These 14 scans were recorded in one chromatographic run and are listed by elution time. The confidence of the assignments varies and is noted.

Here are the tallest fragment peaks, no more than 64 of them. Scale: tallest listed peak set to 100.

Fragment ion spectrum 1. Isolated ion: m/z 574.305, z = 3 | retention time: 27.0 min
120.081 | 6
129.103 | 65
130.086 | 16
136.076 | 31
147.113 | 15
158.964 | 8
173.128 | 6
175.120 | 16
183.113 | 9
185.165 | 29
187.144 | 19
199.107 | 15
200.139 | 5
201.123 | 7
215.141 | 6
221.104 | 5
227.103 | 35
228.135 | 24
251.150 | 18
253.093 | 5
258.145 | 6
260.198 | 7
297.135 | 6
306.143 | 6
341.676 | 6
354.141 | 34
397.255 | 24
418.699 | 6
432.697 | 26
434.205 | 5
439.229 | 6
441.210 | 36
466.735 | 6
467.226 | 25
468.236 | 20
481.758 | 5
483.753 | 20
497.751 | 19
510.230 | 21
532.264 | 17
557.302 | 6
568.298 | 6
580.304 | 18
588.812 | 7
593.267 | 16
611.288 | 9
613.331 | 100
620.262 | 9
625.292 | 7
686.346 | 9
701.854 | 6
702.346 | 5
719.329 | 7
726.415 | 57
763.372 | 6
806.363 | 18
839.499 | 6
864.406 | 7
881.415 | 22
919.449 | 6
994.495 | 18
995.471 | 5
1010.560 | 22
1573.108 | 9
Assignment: KEDHTVGNLISEHLK as its M+1 isotope, probability 0.99
Share of listed intensity explained: 61% | Backbone bonds with an ion: 10 of 14
Assigned peaks: 613.331 -> y5, 129.103 -> y1-H2O, 726.415 -> y6, 441.210 -> b8++, 354.141 -> DHT internal, 432.697 -> b8-NH3++, 467.226 -> ISEH internal, 397.255 -> y3, 228.135 -> NL internal, 881.415 -> b8, 1010.560 -> y9, 510.230 -> b4, 497.751 -> b9++, 251.150 -> HL internal, 994.495 -> b9, 130.086 -> y1-NH3, 593.267 -> b5-H2O, 147.113 -> y1, 183.113 -> TV-H2O internal, 201.123 -> TV internal, 260.198 -> y2, 258.145 -> b2, 568.298 -> precursor-NH3+++, 839.499 -> y7, 297.135 -> b5-H2O++, 173.128 -> TV-CO internal, 306.143 -> b5++, 253.093 -> DH internal, 200.139 -> NL-CO internal

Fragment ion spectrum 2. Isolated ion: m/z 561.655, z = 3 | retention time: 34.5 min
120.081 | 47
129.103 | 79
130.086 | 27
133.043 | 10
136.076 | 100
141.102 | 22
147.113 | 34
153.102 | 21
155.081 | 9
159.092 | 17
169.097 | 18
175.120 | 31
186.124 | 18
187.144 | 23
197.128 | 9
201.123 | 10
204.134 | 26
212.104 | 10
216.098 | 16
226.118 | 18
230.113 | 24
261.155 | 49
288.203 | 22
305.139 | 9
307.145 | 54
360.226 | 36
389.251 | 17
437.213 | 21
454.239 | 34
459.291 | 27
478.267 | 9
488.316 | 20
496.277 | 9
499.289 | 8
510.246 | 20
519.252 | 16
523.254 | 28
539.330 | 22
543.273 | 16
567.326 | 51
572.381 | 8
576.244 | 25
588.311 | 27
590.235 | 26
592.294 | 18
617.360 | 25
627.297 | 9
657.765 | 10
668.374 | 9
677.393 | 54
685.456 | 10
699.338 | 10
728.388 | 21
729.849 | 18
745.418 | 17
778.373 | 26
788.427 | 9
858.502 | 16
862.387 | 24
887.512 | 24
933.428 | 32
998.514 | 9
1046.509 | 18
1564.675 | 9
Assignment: [+57.0215]-KGGPGITQSDLLVVNK, probability 0.70
Assigned peaks: 129.103 -> y1-H2O, 567.326 -> b6, 261.155 -> y2, 360.226 -> y3, 454.239 -> b5, 147.113 -> y1, 130.086 -> y1-NH3, 459.291 -> y4, 887.512 -> y8, 539.330 -> a6, 437.213 -> b5-NH3, 226.118 -> b2-NH3, 186.124 -> b1, 685.456 -> y6, 212.104 -> GGP internal, 668.374 -> b7, 499.289 -> y9-H2O++, 572.381 -> y5

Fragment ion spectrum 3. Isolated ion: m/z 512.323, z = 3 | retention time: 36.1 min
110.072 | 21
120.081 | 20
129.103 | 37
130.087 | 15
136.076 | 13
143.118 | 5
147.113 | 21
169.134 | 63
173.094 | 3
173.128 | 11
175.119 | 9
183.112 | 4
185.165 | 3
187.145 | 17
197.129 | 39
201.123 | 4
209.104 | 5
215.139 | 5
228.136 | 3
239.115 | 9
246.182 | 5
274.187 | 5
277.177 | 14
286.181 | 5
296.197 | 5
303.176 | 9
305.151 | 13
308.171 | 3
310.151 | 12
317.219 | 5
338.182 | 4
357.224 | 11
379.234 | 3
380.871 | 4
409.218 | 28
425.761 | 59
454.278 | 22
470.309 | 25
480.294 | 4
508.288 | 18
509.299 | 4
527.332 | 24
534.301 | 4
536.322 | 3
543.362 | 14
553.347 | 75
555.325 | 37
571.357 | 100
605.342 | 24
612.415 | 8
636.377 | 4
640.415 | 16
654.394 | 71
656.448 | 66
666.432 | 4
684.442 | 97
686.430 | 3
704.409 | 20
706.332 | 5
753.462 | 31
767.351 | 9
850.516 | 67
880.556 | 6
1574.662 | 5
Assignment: RVTLTLPVVTHAVK as its M+1 isotope, probability 0.99
Share of listed intensity explained: 83% | Backbone bonds with an ion: 11 of 13
Assigned peaks: 571.357 -> b5, 684.442 -> b6, 553.347 -> b5-H2O, 654.394 -> y6, 850.516 -> y8, 656.448 -> a6, 169.134 -> PV-CO internal, 425.761 -> y8++, 197.129 -> PV internal, 555.325 -> y5, 129.103 -> y1-H2O, 753.462 -> y7, 409.218 -> VTHA internal, 470.309 -> b4, 605.342 -> PVVTHA internal, 454.278 -> y4, 110.072 -> imm. H, 147.113 -> y1, 187.145 -> TL-CO internal, 130.087 -> y1-NH3, 543.362 -> a5, 277.177 -> b5-H2O++, 310.151 -> THA internal, 173.128 -> VT-CO internal, 357.224 -> b3, 239.115 -> TH internal, 880.556 -> b8, 296.197 -> PVV internal, 317.219 -> y3, 286.181 -> b5++, 209.104 -> HA internal, 246.182 -> y2, 215.139 -> TL internal, 201.123 -> VT internal, 338.182 -> VTH internal, 666.432 -> b6-H2O, 534.301 -> PVVTH internal, 636.377 -> y6-H2O, 183.112 -> VT-H2O internal, 308.171 -> HAV internal

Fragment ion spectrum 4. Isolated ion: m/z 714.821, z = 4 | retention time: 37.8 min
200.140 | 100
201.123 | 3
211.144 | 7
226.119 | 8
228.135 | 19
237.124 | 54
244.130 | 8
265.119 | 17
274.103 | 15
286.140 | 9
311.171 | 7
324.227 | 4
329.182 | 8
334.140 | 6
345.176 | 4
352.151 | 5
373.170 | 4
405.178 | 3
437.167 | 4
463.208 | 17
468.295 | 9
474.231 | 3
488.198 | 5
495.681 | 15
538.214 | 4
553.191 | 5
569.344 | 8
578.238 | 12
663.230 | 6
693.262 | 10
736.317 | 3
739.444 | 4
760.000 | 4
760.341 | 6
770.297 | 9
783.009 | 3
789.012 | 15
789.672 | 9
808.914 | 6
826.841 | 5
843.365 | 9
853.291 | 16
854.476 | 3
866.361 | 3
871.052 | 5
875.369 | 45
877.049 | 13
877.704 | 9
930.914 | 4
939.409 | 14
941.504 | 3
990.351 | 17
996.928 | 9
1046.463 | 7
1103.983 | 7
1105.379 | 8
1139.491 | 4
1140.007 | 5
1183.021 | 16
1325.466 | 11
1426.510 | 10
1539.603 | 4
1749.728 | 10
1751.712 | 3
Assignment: [+57.0215]-AVTYSADVDKPLLTGYDHC[+57.0215]DDC[+57.0215]QR, probability 0.65
Assigned peaks: 200.140 -> a2, 237.124 -> TY-CO internal, 875.369 -> y14++, 228.135 -> b2, 265.119 -> TY internal, 990.351 -> y7, 463.208 -> y3, 853.291 -> y6, 1183.021 -> y20++, 274.103 -> SAD internal, 789.012 -> y20+++, 495.681 -> y7++, 939.409 -> y15++, 877.049 -> y22+++, 578.238 -> y4, 1325.466 -> y10, 693.262 -> y5, 1749.728 -> y14, 1426.510 -> y11, 996.928 -> y16++, 770.297 -> y12++, 843.365 -> y21+++, 286.140 -> ADV internal, 1105.379 -> y8, 244.130 -> DK internal, 329.182 -> b3, 1103.983 -> y18++, 1046.463 -> y17++, 311.171 -> b3-H2O, 211.144 -> PL internal, 663.230 -> y10++, 760.341 -> b20+++, 334.140 -> TYS-H2O internal, 352.151 -> TYS internal, 1140.007 -> b20++, 826.841 -> y13++, 553.191 -> y8++, 373.170 -> SADV internal, 930.914 -> y15-NH3++, 1139.491 -> y19++, 437.167 -> YSAD internal, 760.000 -> y19+++, 1539.603 -> y12, 324.227 -> PLL internal, 201.123 -> VT internal, 866.361 -> y14-H2O++, 474.231 -> b4-H2O, 736.317 -> y18+++

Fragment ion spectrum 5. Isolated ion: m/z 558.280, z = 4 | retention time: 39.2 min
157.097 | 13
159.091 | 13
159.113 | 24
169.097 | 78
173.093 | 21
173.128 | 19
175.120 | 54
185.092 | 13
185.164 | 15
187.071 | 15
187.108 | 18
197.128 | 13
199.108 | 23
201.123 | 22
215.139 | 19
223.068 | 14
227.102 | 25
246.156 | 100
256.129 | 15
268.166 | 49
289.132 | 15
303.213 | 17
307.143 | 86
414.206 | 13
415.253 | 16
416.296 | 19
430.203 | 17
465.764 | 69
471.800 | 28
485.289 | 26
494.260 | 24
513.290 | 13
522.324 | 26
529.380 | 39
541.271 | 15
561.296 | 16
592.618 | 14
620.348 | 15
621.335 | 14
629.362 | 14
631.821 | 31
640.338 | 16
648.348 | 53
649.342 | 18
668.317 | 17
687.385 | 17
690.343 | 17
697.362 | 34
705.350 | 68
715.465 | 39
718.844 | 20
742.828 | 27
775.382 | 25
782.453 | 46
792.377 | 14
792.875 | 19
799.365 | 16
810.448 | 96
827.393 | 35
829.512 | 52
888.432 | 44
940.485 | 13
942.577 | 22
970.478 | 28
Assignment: VSPAVPELTEEHIHESIDAR as its M+1 isotope, probability 0.99
Share of listed intensity explained: 32% | Backbone bonds with an ion: 11 of 19
Assigned peaks: 246.156 -> y2, 169.097 -> b2-H2O, 175.120 -> y1, 268.166 -> PAV internal, 888.432 -> y15++, 827.393 -> y7, 775.382 -> y13++, 159.113 -> a2, 494.260 -> PAVPE internal, 718.844 -> y12++, 187.108 -> b2, 668.317 -> y11++, 690.343 -> y6, 561.296 -> y5, 256.129 -> SPA internal, 592.618 -> y15+++, 940.485 -> y8, 414.206 -> y7++

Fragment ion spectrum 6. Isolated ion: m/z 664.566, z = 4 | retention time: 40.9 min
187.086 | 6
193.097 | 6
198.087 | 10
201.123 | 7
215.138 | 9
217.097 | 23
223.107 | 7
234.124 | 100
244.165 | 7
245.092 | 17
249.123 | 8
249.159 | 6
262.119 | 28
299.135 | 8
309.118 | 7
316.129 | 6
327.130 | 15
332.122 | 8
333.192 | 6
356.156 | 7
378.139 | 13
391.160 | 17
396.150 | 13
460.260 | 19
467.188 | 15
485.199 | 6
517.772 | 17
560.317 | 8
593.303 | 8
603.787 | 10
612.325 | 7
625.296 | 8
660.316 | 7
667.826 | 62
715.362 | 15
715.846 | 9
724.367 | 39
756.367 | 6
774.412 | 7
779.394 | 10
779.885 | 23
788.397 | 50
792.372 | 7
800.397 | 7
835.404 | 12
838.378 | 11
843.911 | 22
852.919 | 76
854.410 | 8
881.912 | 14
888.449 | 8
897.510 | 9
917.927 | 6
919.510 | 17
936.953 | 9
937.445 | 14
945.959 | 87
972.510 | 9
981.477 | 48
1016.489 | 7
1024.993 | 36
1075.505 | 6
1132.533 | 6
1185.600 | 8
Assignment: NFEGGTSAWEQIGAGDDRRPESFK as its M+1 isotope, probability 0.99
Share of listed intensity explained: 67% | Backbone bonds with an ion: 11 of 23
Assigned peaks: 234.124 -> a2, 945.959 -> y16++, 852.919 -> y15++, 667.826 -> y12++, 788.397 -> y14++, 981.477 -> y17++, 724.367 -> y13++, 1024.993 -> y18++, 262.119 -> b2, 779.885 -> y14-NH3++, 843.911 -> y15-H2O++, 460.260 -> y7++, 517.772 -> y8++, 391.160 -> b3, 919.510 -> y7, 245.092 -> b2-NH3, 715.362 -> y13-H2O++, 937.445 -> y16-NH3++, 779.394 -> y14-H2O++, 936.953 -> y16-H2O++, 1016.489 -> y18-NH3++, 316.129 -> WE internal, 1132.533 -> y21++

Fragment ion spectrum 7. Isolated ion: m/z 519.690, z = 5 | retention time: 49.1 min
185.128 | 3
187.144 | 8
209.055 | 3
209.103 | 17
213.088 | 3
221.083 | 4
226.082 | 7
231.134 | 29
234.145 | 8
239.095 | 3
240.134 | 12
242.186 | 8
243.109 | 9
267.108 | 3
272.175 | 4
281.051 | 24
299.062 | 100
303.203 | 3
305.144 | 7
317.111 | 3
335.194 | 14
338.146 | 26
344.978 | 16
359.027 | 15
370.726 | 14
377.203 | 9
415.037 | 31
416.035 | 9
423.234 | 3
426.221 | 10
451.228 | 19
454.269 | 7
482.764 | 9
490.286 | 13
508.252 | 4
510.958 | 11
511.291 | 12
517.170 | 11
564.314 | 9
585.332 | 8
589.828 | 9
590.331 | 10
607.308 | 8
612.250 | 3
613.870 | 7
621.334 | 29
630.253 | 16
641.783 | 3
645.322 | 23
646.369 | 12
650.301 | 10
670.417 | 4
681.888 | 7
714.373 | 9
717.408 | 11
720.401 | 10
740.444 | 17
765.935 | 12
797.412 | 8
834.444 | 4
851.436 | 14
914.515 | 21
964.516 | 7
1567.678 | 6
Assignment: AHELIGVNQTPAALTLLHEHITSK as its M+1 isotope, probability 0.98
Share of listed intensity explained: 39% | Backbone bonds with an ion: 18 of 23
Assigned peaks: 621.334 -> b6, 338.146 -> b3, 451.228 -> b4, 209.103 -> b2, 851.436 -> y7, 335.194 -> y3, 765.935 -> y14++, 511.291 -> y14+++ iso1, 240.134 -> PAA internal, 646.369 -> y11++, 717.408 -> y13++, 510.958 -> y14+++, 720.401 -> b7, 426.221 -> y7++, 590.331 -> y10++ iso1, 589.828 -> y10++, 482.764 -> y8++, 564.314 -> b5, 714.373 -> y6, 585.332 -> y5, 234.145 -> y2, 454.269 -> PAALT internal, 681.888 -> y12++, 964.516 -> y8, 834.444 -> b8, 423.234 -> a4

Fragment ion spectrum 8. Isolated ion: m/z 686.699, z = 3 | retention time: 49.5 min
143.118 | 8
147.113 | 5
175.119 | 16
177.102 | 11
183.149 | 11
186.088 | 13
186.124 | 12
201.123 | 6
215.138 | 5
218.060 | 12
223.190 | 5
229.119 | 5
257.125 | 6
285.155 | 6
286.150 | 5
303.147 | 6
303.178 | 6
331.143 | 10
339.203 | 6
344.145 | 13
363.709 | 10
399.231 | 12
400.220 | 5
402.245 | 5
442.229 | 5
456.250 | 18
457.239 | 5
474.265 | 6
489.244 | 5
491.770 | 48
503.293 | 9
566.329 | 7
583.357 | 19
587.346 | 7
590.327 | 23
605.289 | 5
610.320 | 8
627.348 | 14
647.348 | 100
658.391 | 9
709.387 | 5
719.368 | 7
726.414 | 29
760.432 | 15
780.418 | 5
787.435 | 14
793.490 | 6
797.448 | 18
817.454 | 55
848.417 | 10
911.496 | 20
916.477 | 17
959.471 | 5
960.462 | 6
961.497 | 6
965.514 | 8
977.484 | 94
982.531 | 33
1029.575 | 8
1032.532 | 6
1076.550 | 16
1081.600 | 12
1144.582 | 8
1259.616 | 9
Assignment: [+57.0215]-KVDLNVANAVC[+57.0215]GIGSTVQR, probability 0.80; alternatively K[+57.0215]VDLNVANAVC[+57.0215]GIGSTVQR, probability 0.10
Positional isomers that this scan does not fully resolve.
Assigned peaks for the first candidate: 647.348 -> y6, 977.484 -> y9, 817.454 -> y8, 491.770 -> b9++, 982.531 -> b9, 726.414 -> b6, 590.327 -> y5, 911.496 -> b8, 797.448 -> b7, 456.250 -> b8++, 175.119 -> y1, 1076.550 -> y10, 760.432 -> y7, 627.348 -> b5, 186.088 -> AN internal, 1081.600 -> b10, 218.060 -> C[+57.0215]G internal, 399.231 -> b7++, 186.124 -> b1, 363.709 -> b6++, 331.143 -> AVC[+57.0215] internal, 503.293 -> y4, 610.320 -> b5-NH3, 965.514 -> b9-NH3, 257.125 -> ANA internal, 960.462 -> y9-NH3, 201.123 -> TV internal, 303.178 -> y2, 285.155 -> NVA internal, 959.471 -> y9-H2O, 402.245 -> y3, 442.229 -> VDLN internal, 400.220 -> b3, 780.418 -> b7-NH3, 286.150 -> y2-NH3, 229.119 -> DL internal, 489.244 -> y9++, 709.387 -> b6-NH3

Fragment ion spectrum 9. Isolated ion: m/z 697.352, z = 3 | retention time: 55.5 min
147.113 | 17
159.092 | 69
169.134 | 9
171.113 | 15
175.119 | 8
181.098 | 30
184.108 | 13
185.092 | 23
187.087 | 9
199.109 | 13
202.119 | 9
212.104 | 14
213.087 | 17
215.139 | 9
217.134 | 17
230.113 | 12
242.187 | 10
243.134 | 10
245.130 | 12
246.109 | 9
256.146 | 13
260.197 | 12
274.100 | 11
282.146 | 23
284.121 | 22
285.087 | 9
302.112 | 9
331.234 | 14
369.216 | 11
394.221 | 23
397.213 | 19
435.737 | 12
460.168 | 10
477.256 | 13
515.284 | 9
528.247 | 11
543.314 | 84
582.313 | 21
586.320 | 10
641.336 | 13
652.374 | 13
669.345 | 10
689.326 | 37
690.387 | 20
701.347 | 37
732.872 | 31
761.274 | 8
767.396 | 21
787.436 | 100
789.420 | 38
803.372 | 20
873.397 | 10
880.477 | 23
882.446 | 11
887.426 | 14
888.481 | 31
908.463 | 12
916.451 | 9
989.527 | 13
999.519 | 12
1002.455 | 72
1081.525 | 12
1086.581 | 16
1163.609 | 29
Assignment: KLTGDADWDPTTPFPDAIK as its M+2 isotope, probability 0.99
Share of listed intensity explained: 57% | Backbone bonds with an ion: 15 of 18
Assigned peaks: 787.436 -> y7, 543.314 -> y5, 1002.455 -> b9, 159.092 -> imm. W, 701.347 -> b7, 888.481 -> y8, 181.098 -> PT-H2O internal, 185.092 -> DP-CO internal, 394.221 -> y7++, 690.387 -> y6, 213.087 -> DP internal, 147.113 -> y1, 217.134 -> PF-CO internal, 1086.581 -> y10, 171.113 -> PT-CO internal, 331.234 -> y3, 887.426 -> b8, 199.109 -> PT internal, 989.527 -> y9, 260.197 -> y2, 435.737 -> y8-H2O++, 245.130 -> PF internal, 528.247 -> PFPDA internal, 586.320 -> b6, 242.187 -> b2, 873.397 -> y16++, 515.284 -> b5, 302.112 -> DW internal, 215.139 -> LT internal

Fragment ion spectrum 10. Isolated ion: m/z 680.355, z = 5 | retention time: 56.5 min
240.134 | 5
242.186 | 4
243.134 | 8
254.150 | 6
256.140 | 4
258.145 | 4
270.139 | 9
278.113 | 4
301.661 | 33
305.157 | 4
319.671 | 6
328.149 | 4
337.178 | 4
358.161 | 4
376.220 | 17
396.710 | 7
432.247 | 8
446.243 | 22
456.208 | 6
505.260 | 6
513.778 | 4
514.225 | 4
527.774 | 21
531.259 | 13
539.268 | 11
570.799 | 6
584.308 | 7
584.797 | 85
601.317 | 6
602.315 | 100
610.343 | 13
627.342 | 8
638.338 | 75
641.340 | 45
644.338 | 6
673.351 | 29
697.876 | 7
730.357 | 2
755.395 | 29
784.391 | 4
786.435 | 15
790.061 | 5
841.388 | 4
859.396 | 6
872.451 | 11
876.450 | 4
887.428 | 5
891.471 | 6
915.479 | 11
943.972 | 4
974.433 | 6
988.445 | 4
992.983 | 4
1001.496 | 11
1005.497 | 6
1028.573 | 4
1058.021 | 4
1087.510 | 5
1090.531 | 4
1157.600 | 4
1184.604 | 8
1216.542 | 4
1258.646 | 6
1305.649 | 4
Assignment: RASSHVPGVYNILDLEEEKTEIELAPETQK as its M+2 isotope, probability 0.99
Share of listed intensity explained: 88% | Backbone bonds with an ion: 21 of 29
Assigned peaks: 602.315 -> y5, 584.797 -> b11++, 638.338 -> b6, 641.340 -> b12++, 301.661 -> y5++, 755.395 -> b14++, 673.351 -> y6, 446.243 -> b9++, 527.774 -> b10++, 376.220 -> y3, 786.435 -> y7, 610.343 -> a6, 531.259 -> PGVYN internal, 1001.496 -> y17++, 539.268 -> b5, 915.479 -> y8, 270.139 -> b5++, 243.134 -> LE internal, 1184.604 -> b21++, 697.876 -> b13++, 396.710 -> b8++, 584.308 -> y5-H2O, 644.338 -> PGVYNI internal, 319.671 -> b6++, 891.471 -> b9, 570.799 -> y10-NH3++, 1005.497 -> b18++, 505.260 -> y4, 1258.646 -> y11, 254.150 -> VPG internal, 456.208 -> PETQ internal, 887.428 -> y15++, 790.061 -> b21+++, 992.983 -> y17-NH3++, 876.450 -> b16++, 1305.649 -> b23++, 1058.021 -> y18++, 258.145 -> y2-NH3, 943.972 -> y16++, 328.149 -> PET internal, 278.113 -> YN internal, 337.178 -> y6++, 358.161 -> DLE internal, 1028.573 -> y9, 1157.600 -> y10

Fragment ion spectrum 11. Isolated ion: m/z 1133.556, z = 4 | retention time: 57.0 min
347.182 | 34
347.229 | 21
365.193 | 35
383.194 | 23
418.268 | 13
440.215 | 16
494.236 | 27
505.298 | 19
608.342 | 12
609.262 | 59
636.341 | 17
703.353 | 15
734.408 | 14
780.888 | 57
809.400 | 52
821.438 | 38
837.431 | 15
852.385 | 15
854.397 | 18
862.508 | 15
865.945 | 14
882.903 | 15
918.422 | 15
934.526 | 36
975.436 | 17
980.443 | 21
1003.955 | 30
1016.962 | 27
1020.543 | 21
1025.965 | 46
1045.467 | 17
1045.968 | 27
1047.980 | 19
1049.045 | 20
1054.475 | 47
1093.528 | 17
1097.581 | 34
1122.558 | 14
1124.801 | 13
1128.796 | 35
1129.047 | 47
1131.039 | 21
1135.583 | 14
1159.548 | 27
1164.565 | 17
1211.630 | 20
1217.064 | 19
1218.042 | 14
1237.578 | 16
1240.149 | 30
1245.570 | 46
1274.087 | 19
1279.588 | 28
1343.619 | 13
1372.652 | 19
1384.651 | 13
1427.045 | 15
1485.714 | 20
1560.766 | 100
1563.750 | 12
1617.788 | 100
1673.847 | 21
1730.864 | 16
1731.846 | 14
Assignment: EGEEPVPSFC[+57.0215]LMDVQGISLTLYVYQLRKDDNGNESVAVEK as its M+2 isotope, probability 0.45
Assigned peaks: 1560.766 -> y14, 780.888 -> y14++, 1129.047 -> precursor-NH3++++ iso1, 1128.796 -> precursor-NH3++++, 1673.847 -> y15, 837.431 -> y15++

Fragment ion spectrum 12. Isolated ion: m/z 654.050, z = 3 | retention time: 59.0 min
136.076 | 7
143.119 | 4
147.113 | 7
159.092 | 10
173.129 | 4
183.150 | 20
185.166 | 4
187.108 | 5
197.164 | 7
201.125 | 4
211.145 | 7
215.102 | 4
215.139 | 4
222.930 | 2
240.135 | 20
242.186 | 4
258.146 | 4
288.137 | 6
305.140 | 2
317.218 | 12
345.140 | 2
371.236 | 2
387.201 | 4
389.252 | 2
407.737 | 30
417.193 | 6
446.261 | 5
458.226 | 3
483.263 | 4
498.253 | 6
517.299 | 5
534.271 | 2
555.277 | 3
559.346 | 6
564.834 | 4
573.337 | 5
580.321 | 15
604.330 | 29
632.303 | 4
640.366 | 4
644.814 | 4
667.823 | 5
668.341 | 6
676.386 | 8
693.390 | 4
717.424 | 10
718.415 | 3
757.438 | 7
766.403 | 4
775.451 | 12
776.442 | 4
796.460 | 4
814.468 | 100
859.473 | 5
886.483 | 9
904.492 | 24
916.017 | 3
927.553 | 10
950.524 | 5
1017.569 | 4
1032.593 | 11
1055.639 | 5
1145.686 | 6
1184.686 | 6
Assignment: KLFTWVEKIPISAEGLK as its M+1 isotope, probability 0.99
Share of listed intensity explained: 78% | Backbone bonds with an ion: 14 of 16
Assigned peaks: 814.468 -> y8, 407.737 -> y8++, 604.330 -> y6, 904.492 -> b7, 183.150 -> IP-CO internal, 240.135 -> EK-H2O internal, 775.451 -> b6, 317.218 -> y3, 1032.593 -> b8, 159.092 -> imm. W, 927.553 -> y9, 717.424 -> y7, 886.483 -> b7-H2O, 676.386 -> b5, 211.145 -> IP internal, 147.113 -> y1, 757.438 -> b13++, 1145.686 -> b9, 288.137 -> TW internal, 1184.686 -> y11, 498.253 -> PISAE internal, 446.261 -> y4, 859.473 -> y15++, 573.337 -> b9++, 517.299 -> y5, 1055.639 -> y10, 242.186 -> b2, 258.146 -> EK internal, 796.460 -> y8-H2O, 173.129 -> IS-CO internal, 201.125 -> IS internal, 564.834 -> b9-NH3++, 387.201 -> TWV internal, 555.277 -> PISAEG internal, 916.017 -> y16++, 345.140 -> SAEG internal, 534.271 -> FTWV internal, 389.252 -> b3

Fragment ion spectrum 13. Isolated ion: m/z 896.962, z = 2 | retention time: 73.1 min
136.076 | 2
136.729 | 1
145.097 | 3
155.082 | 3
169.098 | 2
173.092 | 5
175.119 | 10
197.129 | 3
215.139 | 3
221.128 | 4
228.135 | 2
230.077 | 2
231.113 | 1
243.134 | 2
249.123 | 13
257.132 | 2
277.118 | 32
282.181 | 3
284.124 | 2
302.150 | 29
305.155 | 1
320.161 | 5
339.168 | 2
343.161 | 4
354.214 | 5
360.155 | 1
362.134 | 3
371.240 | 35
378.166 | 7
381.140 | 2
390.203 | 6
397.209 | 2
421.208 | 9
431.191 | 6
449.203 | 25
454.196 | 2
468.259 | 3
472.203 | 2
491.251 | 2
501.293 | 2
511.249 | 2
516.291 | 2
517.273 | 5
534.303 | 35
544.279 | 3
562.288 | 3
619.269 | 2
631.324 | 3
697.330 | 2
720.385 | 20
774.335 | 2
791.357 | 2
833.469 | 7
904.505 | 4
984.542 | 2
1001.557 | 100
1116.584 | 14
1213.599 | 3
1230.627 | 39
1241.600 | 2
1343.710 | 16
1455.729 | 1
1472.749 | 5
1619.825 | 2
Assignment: ATFEINDPALWYPVR as its M+1 isotope, probability 0.99
Share of listed intensity explained: 95% | Backbone bonds with an ion: 12 of 14
Assigned peaks: 1001.557 -> y8, 1230.627 -> y10, 371.240 -> y3, 534.303 -> y4, 277.118 -> FE internal, 302.150 -> b3-H2O, 449.203 -> b4, 720.385 -> y5, 1343.710 -> y11, 1116.584 -> y9, 249.123 -> TF internal, 175.119 -> y1, 421.208 -> a4, 833.469 -> y6, 378.166 -> TFE internal, 431.191 -> b4-H2O, 390.203 -> FEI internal, 1472.749 -> y12, 320.161 -> b3, 517.273 -> y4-NH3, 354.214 -> y3-NH3, 173.092 -> b2, 221.128 -> TF-CO internal, 904.505 -> y7, 343.161 -> IND internal, 544.279 -> b5-H2O, 562.288 -> b5, 631.324 -> PALWY internal, 145.097 -> a2, 197.129 -> PV internal, 1213.599 -> y10-NH3, 215.139 -> EI-CO internal, 155.082 -> b2-H2O, 282.181 -> PAL internal, 468.259 -> PALW internal, 516.291 -> y4-H2O, 791.357 -> b7, 397.209 -> DPAL internal, 169.098 -> PA internal, 1619.825 -> y13, 230.077 -> ND internal, 228.135 -> IN internal, 136.076 -> imm. Y, 243.134 -> EI internal, 774.335 -> b7-NH3, 472.203 -> EIND internal, 491.251 -> TFEI internal, 284.124 -> DPA internal, 1455.729 -> y12-NH3, 231.113 -> TF-H2O internal, 360.155 -> TFE-H2O internal

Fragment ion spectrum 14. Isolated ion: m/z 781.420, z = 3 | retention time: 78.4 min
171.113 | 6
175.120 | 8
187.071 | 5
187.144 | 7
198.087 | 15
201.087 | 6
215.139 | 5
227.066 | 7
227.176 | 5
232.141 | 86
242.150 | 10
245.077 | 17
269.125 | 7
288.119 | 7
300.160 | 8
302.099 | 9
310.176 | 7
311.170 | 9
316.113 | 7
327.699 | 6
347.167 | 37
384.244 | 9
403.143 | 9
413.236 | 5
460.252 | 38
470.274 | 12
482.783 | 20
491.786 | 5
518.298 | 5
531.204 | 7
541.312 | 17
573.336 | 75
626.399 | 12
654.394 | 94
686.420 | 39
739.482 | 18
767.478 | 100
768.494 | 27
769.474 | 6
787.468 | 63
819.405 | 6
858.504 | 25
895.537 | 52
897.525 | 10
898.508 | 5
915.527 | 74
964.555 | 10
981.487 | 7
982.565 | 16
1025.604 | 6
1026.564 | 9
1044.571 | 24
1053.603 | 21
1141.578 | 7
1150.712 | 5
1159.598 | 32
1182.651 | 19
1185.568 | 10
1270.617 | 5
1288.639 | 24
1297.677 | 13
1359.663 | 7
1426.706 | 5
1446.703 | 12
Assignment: ARIEALIQSAEDEGATILLDGR as its M+1 isotope, probability 0.99
Share of listed intensity explained: 90% | Backbone bonds with an ion: 18 of 21
Assigned peaks: 767.478 -> b7, 654.394 -> b6, 232.141 -> y2, 573.336 -> y5, 915.527 -> y9, 787.468 -> y7, 895.537 -> b8, 686.420 -> y6, 460.252 -> y4, 347.167 -> y3, 1159.598 -> y11, 858.504 -> y8, 1044.571 -> y10, 1288.639 -> y12, 1053.603 -> b10, 482.783 -> b9-H2O++, 1182.651 -> b11, 739.482 -> a7, 245.077 -> ED internal, 541.312 -> b5, 982.565 -> b9, 1297.677 -> b12, 470.274 -> b4, 1446.703 -> y14, 626.399 -> a6, 242.150 -> IQ internal, 964.555 -> b9-H2O, 384.244 -> b7++, 302.099 -> DEG internal, 1026.564 -> y10-H2O, 403.143 -> SAED internal, 175.120 -> y1, 227.066 -> ED-H2O internal, 187.144 -> TI-CO internal, 1141.578 -> y11-H2O, 1359.663 -> y13, 316.113 -> AED internal, 288.119 -> SAE internal, 201.087 -> EA internal, 819.405 -> b16-H2O++, 1025.604 -> a10, 327.699 -> b6++, 1270.617 -> y12-H2O, 491.786 -> b9++, 1426.706 -> b13, 518.298 -> b10-H2O++, 215.139 -> TI internal, 227.176 -> LI internal, 898.508 -> y9-NH3, 187.071 -> EG internal

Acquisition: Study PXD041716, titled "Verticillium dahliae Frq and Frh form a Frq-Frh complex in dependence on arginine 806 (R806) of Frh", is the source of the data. This one is from Verticillium dahliae JR2. Experimental condition: strain: JR2; material: mycelium; medium: simulated xylem medium (liquid); time: 2 days. The sample was digested using trypsin. Precursors were fragmented using HCD; instrument: Q Exactive HF.